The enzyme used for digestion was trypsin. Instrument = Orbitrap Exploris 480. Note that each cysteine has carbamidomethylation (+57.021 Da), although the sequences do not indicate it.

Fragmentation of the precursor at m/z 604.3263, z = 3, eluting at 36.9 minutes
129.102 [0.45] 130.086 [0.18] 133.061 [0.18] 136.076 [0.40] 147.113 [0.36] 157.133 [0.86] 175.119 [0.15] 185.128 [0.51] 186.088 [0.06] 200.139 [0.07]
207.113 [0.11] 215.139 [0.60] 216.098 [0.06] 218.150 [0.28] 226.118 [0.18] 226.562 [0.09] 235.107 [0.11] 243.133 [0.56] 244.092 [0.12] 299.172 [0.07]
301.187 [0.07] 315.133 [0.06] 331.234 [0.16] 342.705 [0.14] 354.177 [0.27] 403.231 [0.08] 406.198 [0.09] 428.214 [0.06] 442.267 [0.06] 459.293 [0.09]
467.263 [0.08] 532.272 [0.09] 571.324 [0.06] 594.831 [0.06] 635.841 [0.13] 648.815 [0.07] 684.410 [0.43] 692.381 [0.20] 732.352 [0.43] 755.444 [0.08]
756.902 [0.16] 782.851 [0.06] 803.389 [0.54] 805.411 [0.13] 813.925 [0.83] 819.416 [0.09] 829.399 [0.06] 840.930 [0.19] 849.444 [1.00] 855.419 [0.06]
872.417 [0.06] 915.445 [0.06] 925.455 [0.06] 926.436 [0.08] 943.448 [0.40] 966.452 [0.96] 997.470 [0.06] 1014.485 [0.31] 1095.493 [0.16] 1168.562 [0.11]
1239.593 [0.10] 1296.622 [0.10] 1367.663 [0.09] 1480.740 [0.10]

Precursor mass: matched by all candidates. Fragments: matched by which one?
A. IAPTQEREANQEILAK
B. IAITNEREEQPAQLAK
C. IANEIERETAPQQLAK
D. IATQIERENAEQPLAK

Answer: C
Matching the b and y ions to the spectrum gives 8 for A, 9 for B, 17 for C and 7 for D.

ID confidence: 99%
Ions assigned:
* 129.102 = y(1)-18
* 130.086 = y(1)-17
* 147.113 = y(1)
* 157.133 = a(2)
* 185.128 = b(2)
* 186.088 = internal-AN
* 200.139 = y(2)-18
* 216.098 = internal-NE-28
* 218.150 = y(2)
* 226.118 = internal-PQ
* 244.092 = internal-NE
* 299.172 = b(3)
* 331.234 = y(3)
* 342.705 = y(6)^2
* 354.177 = internal-PQQ
* 428.214 = b(4)
* 442.267 = y(4)-17
* 459.293 = y(4)
* 467.263 = internal-PQQL
* 571.324 = y(10)^2
* 635.841 = y(11)^2
* 684.410 = y(6)
* 692.381 = y(12)^2
* 755.444 = y(7)
* 756.902 = y(13)^2
* 805.411 = y(14)-17^2
* 813.925 = y(14)^2
* 840.930 = y(15)-17^2
* 849.444 = y(15)^2
* 1480.740 = b(13)
Another precursor seems to contribute: LEYAEAEVER, charge 2, m/z 604.79; its peaks: y(1) 175.119, b(2) 243.133, y(3) 403.231, b(3) 406.198, y(4) 532.272, y(6) 732.352, y(7) 803.389, y(8) 966.452, y(9) 1095.493